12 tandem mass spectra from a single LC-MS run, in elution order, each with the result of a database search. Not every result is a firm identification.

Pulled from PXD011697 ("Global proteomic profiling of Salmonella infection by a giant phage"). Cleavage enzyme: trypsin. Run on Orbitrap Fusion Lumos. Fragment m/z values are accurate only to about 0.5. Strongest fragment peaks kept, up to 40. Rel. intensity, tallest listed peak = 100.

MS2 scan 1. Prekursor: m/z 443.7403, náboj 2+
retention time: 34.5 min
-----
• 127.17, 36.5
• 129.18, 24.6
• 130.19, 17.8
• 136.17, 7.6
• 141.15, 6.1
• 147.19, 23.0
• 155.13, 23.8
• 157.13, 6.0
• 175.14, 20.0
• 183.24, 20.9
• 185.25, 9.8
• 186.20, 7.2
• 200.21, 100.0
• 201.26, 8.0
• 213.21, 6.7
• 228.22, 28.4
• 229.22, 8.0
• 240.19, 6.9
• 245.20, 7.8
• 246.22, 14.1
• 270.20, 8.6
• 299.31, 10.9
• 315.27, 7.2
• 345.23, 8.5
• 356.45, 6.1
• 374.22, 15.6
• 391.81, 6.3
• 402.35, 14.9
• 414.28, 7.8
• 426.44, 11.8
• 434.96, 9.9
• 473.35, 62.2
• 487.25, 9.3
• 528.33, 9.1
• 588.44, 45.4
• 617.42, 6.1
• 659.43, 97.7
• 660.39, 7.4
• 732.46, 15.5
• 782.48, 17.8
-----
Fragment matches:
175.14,y1
246.22,y2
345.23,y3
402.35,y4
473.35,y5
588.44,y6
659.43,y7
228.22,b2
299.31,b3
414.28,b4
157.13,y1-H2O
200.21,a2
434.96,precursor-H2O++
660.39,y7 iso1
Top hit: NLADAGVAR [firm]
Chemical formula: C36H63N13O13
Explained intensity: 57%
Backbone bonds with an ion: 7 of 8
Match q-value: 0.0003
Residues whose order the peaks leave open: N1-L2

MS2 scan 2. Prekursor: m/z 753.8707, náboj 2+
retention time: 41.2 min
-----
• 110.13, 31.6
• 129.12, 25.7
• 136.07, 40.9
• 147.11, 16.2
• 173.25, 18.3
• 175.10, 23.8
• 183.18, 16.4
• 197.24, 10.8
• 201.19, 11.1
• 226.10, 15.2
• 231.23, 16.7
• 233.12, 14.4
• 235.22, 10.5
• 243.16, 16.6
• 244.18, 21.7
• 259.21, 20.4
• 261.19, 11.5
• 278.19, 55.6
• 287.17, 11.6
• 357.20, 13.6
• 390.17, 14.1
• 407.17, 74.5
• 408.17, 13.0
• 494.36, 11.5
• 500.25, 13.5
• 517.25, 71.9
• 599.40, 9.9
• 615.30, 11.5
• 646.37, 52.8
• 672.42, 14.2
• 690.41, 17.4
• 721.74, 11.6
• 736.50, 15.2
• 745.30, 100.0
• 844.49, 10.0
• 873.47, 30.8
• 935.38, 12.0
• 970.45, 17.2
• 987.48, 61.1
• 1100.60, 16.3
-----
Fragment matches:
175.10,y1
517.25,y4
646.37,y5
873.47,y7
987.48,y8
494.36,y8++
1100.60,y9
615.30,y10++
672.42,y11++
278.19,b2
407.17,b3
500.25,y4-NH3
970.45,y8-NH3
261.19,b2-NH3
390.17,b3-NH3
844.49,b7-NH3
408.17,b3 iso1
Top hit: YNEINKVEPMNR [firm]
Chemical formula: C64H103N19O21S
Explained intensity: 51%
Backbone bonds with an ion: 8 of 11
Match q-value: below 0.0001
Residues whose order the peaks leave open: K6-V7, P9-N11

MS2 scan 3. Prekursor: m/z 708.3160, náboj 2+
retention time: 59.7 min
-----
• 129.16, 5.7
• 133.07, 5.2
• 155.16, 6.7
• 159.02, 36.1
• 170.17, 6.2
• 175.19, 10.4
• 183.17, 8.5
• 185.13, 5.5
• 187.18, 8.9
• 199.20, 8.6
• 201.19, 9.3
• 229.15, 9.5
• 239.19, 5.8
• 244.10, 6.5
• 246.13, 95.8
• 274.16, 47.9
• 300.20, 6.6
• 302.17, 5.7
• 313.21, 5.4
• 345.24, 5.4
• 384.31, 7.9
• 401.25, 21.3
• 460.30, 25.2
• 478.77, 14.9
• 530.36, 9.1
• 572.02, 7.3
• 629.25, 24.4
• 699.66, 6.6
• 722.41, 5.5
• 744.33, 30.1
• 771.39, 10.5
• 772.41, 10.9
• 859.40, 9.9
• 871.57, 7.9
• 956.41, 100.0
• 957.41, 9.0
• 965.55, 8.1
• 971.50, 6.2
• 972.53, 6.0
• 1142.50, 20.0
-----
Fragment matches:
175.19,y1
401.25,y3
530.36,y4
629.25,y5
744.33,y6
859.40,y7
956.41,y8
478.77,y8++
1142.50,y9
572.02,y9++
274.16,b2
460.30,b3
384.31,y3-NH3
133.07,a1
246.13,a2
159.02,immonium W
957.41,y8 iso1
Top hit: C(cam)LWPDDVEPER [firm]
Chemical formula: C61H90N16O21S
Explained intensity: 74%
Backbone bonds with an ion: 8 of 10
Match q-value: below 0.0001
Residues whose order the peaks leave open: C1-L2, P9-E10

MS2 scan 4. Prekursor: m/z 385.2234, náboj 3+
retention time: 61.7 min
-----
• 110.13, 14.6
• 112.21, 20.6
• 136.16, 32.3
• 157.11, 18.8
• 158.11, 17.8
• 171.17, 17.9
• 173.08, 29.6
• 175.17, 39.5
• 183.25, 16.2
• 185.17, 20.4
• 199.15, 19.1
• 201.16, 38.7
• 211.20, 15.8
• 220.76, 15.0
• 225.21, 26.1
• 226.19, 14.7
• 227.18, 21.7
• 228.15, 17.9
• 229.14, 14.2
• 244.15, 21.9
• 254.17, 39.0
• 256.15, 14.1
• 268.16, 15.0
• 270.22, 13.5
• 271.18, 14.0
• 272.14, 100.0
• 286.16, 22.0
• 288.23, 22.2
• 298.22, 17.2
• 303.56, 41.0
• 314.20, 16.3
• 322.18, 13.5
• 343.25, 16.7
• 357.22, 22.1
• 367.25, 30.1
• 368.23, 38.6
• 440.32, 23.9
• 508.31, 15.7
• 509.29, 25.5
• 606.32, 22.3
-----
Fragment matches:
175.17,y1
343.25,y3
440.32,y4
220.76,y4++
271.18,y5++
272.14,b5++
157.11,y1-H2O
211.20,b2-H2O
201.16,a2
288.23,a3
Top hit: DLSIIATPPAR [good]
Chemical formula: C51H88N14O16
Explained intensity: 32%
Backbone bonds with an ion: 5 of 10
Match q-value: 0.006
Residues whose order the peaks leave open: D1-I5, P9-A10

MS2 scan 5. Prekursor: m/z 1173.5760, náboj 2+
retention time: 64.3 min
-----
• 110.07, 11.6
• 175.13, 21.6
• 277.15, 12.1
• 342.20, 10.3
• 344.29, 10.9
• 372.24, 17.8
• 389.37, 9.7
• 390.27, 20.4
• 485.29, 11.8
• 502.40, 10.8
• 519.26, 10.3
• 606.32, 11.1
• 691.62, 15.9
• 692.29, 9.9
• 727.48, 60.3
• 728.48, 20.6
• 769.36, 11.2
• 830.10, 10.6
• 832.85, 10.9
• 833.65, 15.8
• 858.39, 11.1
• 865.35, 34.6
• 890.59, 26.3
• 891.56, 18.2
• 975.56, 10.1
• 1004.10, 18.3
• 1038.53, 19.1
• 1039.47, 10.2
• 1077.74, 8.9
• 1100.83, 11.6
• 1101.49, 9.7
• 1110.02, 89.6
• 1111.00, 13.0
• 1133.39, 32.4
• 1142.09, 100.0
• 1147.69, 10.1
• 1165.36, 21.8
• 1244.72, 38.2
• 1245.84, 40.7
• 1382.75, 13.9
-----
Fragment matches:
175.13,y1
389.37,y3
502.40,y4
727.48,y6
890.59,y7
1147.69,y9
1244.72,y10
691.62,y11++
865.35,y14++
277.15,b2
390.27,b3
485.29,b4-H2O
372.24,b3-H2O or y3-NH3
110.07,immonium H
728.48,y6 iso1
891.56,y7 iso1
Top hit: EM(ox)LLDAM(ox)EHPEKYPQLTIR [firm]
Chemical formula: C102H164N26O33S2
Explained intensity: 40%
Backbone bonds with an ion: 11 of 18
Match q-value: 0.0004
Residues whose order the peaks leave open: E1-M2, L4-D5, A6-E8, E11-K12, P14-Q15, T17-I18

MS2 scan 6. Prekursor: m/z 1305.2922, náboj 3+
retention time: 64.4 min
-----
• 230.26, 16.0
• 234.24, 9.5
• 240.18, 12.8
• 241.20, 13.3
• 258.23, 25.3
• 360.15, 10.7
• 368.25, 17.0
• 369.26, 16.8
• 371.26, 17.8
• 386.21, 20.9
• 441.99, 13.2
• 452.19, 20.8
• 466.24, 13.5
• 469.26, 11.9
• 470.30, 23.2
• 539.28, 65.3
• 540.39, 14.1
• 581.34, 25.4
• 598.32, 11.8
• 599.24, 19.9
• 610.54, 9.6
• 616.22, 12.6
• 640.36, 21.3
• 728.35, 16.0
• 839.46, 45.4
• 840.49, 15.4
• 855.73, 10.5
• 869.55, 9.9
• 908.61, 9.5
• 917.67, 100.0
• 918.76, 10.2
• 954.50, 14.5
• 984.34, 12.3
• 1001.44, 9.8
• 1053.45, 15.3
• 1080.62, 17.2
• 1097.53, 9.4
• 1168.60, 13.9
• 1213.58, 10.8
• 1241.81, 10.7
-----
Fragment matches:
234.24,y2
371.26,y3
539.28,y5
640.36,y6
839.46,y8
954.50,y9
1053.45,y10
1168.60,y11
917.67,y18++
258.23,b2
386.21,b3
616.22,b5
1001.44,b8
1213.58,b10
908.61,y18-H2O++
240.18,b2-H2O
241.20,b2-NH3
368.25,b3-H2O
469.26,b4-H2O
470.30,b4-NH3
598.32,b5-H2O
599.24,b5-NH3
728.35,b6-NH3
984.34,b8-NH3
1097.53,b9-NH3
540.39,y5 iso1
840.49,y8 iso1
Top hit: QEQTEEQQIVEEQRPVEPPVETAADVDAQTPAHSK [good]
Chemical formula: C164H261N47O64
Explained intensity: 76%
Backbone bonds with an ion: 14 of 34
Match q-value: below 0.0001
Residues whose order the peaks leave open: Q1-E2, T4-E5, E6-Q8, I9-V10, E11-E17, P18-A24, A28-Q29, P31-A32, S34-K35

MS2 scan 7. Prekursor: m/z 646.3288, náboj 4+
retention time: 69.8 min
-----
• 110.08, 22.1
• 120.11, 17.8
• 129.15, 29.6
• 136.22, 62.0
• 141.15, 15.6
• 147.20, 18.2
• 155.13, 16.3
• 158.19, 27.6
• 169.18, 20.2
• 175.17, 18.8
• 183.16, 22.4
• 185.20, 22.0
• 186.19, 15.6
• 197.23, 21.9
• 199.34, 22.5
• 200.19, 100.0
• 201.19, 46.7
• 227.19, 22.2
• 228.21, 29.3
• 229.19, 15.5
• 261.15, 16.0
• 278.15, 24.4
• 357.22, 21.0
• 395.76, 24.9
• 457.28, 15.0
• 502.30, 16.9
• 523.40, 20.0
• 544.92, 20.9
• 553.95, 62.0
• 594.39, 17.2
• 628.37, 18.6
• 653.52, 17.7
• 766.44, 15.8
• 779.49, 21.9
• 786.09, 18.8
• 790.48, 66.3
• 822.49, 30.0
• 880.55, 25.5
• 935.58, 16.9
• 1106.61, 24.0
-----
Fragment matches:
175.17,y1
766.44,y6
786.09,y22+++
228.21,b2
653.52,b6
553.95,b16+++
158.19,y1-NH3
935.58,b19-H2O++
200.19,a2
110.08,immonium H
120.11,immonium F
Top hit: NILAIQSHVVFGHAGNSAAEFPM(ox)R [tentative]

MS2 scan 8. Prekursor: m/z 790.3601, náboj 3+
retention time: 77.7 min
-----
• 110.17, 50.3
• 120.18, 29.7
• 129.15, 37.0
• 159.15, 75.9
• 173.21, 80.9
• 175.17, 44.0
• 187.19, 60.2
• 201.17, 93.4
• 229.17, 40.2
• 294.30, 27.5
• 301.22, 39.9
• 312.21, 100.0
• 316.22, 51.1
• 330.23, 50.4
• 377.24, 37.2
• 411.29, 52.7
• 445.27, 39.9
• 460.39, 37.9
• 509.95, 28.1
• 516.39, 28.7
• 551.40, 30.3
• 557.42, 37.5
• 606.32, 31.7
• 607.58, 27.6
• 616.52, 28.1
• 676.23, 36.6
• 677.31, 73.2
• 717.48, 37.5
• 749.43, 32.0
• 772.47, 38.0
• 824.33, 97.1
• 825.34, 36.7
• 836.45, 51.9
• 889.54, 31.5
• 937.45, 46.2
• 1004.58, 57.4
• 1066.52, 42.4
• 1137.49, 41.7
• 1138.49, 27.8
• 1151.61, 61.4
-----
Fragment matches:
175.17,y1
377.24,y3
606.32,y5
677.31,y6
824.33,y7
937.45,y8
1066.52,y9
1137.49,y10
301.22,b2
676.23,b5
460.39,b7++
509.95,b8++
516.39,b13+++
616.52,b10++ or y11-H2O++
110.17,immonium H
120.18,immonium F
825.34,y7 iso1
1138.49,y10 iso1
Top hit: HYDEMKDVTIAELFANDSDR [firm]
Chemical formula: C101H153N27O37S
Explained intensity: 40%
Backbone bonds with an ion: 12 of 19
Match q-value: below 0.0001
Residues whose order the peaks leave open: H1-Y2, D3-M5, K6-D7, T9-I10, N16-D17, S18-D19

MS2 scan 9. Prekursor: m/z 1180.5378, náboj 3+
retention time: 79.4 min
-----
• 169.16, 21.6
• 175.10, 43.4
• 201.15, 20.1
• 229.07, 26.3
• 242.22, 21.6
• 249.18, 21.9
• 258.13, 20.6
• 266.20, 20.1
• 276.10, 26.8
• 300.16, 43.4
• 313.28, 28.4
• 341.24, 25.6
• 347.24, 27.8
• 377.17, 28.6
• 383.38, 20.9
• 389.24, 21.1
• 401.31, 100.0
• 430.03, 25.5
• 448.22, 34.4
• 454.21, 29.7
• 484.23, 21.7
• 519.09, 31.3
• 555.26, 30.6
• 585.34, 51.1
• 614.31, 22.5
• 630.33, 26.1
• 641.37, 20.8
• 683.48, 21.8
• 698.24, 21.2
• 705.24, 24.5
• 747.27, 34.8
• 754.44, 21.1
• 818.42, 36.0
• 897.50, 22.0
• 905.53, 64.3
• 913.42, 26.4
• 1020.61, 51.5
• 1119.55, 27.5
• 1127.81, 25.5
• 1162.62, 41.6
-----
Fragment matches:
175.10,y1
401.31,y3
630.33,y5
389.24,y6++
905.53,y7
1020.61,y8
1119.55,y9
913.42,y14++
1162.62,y19++
229.07,b2
300.16,b3
747.27,b7
818.42,b8
454.21,b5-H2O
897.50,b9-H2O
201.15,a2 or y3++
Top hit: LDAATM(ox)QAPVSDADIQAYYDQHVDQFTQPER [good]
Chemical formula: C152H227N41O55S
Explained intensity: 50%
Backbone bonds with an ion: 13 of 30
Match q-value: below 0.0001
Residues whose order the peaks leave open: L1-D2, A4-Q7, P9-D12, A13-A17, Y18-H22, T27-Q28, P29-E30

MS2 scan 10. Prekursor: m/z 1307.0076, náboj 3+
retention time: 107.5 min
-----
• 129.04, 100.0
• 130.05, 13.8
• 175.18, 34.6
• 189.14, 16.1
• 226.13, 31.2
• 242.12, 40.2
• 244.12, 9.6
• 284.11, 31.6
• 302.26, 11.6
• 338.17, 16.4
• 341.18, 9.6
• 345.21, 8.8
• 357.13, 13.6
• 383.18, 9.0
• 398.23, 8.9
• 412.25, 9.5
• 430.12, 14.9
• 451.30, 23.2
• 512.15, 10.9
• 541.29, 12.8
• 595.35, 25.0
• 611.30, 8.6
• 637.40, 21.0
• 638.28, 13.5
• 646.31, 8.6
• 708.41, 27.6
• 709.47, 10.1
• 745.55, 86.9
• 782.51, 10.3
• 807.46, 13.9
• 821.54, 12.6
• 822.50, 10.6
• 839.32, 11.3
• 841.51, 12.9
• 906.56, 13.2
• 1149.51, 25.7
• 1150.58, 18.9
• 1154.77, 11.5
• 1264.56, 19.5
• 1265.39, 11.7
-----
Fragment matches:
175.18,y1
595.35,y5
708.41,y6
807.46,y7
906.56,y8
745.55,y14++
189.14,b2
302.26,b3
357.13,b7++
841.51,b8
284.11,b3-H2O
412.25,b4-H2O
1264.56,y12 or b23++
709.47,y6 iso1
Top hit: STLKPEGQQALDQLYSQLSNLDPKDGSVVVLGFTDR [good]
Chemical formula: C171H276N46O59
Explained intensity: 41%
Backbone bonds with an ion: 10 of 35
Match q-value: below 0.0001
Residues whose order the peaks leave open: S1-T2, K4-G7, Q9-D22, P23-V28, G32-D35

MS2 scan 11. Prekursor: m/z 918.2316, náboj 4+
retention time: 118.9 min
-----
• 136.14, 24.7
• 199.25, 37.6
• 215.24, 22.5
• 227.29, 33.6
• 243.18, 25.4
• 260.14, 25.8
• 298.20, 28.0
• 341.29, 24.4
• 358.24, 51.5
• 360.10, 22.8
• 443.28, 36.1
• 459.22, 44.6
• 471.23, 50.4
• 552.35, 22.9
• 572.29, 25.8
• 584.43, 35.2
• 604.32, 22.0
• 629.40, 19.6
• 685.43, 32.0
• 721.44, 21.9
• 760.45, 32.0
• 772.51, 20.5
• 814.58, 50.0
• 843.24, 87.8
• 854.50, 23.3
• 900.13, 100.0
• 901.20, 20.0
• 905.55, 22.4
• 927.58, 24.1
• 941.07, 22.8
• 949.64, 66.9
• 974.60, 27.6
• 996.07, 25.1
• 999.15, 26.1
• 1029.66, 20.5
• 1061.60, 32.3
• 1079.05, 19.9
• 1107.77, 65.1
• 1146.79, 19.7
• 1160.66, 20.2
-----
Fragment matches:
604.32,y6
760.45,y8
974.60,y10
1061.60,y11
1160.66,y12
843.24,y18++
900.13,y19++
949.64,y20++
999.15,y21++
1079.05,y22++
1107.77,y23++
996.07,y30+++
1029.66,y31+++
243.18,b2
358.24,b3
471.23,b4
584.43,b5
685.43,b6
215.24,a2
443.28,a4
814.58,y17++ or y25+++
Top hit: LEDIITPM(ox)DVSIIGC(cam)VVNGPGEALVSTLGVTGGNKK [tentative]; or LEDLITPM(ox)DVSIIGC(cam)VVNGPGEALVSTLGVTGGNKK [tentative]
The sequence fits with Ile and with Leu.

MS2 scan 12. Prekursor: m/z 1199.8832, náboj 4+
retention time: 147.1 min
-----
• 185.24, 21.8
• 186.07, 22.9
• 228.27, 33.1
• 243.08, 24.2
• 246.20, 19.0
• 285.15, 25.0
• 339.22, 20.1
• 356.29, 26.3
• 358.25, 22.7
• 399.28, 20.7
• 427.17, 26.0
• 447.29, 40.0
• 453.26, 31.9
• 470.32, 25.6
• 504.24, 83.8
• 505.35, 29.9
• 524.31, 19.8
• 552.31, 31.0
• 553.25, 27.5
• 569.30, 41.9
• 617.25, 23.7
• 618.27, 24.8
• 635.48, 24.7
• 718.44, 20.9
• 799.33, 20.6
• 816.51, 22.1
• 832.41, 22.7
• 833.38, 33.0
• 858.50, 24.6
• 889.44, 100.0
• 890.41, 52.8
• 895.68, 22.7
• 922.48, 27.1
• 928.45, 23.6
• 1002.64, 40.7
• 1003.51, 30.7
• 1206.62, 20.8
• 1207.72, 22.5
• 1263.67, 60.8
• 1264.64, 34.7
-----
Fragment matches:
552.31,y9++
858.50,b9
922.48,b17++
Top hit: GVTTLVVTSGEMLQQLWSLIPQWYREQWLLHC(cam)RVVVVSER [tentative]; or PDWMRELVLQDIGPYLPVMVAAFLINVLSLAGIVFSM(ox)QVYDR as its M+1 isotope [speculative]
Another sequence also explains some of the peaks.